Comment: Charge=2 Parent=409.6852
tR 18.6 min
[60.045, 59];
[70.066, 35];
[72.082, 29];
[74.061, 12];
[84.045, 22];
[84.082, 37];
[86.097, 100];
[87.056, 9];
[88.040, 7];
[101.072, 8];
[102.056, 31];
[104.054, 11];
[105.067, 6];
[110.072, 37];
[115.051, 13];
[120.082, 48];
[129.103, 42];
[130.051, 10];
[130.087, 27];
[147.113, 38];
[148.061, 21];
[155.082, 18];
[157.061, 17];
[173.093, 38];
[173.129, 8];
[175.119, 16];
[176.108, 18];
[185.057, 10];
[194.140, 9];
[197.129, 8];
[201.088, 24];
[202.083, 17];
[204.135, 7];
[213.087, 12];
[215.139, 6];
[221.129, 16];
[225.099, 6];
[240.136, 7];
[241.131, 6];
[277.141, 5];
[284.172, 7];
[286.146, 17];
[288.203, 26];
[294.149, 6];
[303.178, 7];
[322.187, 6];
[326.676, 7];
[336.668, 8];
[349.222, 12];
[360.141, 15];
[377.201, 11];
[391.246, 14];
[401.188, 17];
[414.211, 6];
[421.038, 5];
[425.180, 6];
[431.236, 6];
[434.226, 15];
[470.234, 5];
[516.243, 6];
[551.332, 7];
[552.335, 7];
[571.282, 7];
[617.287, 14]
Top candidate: SNTRPDE 98%
Formula: C31H51N11O15; Theoretical neutral mass: 817.3566 Da; Error: -0.9 ppm; Share of listed intensity explained: 25%; Observed mass: 817.356 Da; Residues the ladder does not order: S1-N2, P5-D6
Labelled peaks: a1 60.045, imm(P) 70.066, imm(T) 74.061, imm(E-H2O) 84.045, imm(N) 87.056, imm(D) 88.040, imm(E) 102.056, y1-H2O 130.051, y1 148.061, b2-NH3 185.057, b2 202.083, y3 360.141, y4 516.243, y5 617.287

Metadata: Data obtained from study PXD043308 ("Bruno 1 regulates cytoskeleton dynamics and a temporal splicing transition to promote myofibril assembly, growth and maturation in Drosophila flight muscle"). Taxonomy: Drosophila melanogaster. Sample details: material: flight muscle. The protease used was trypsin. Spectra were acquired by HCD fragmentation; the instrument was Q Exactive HF.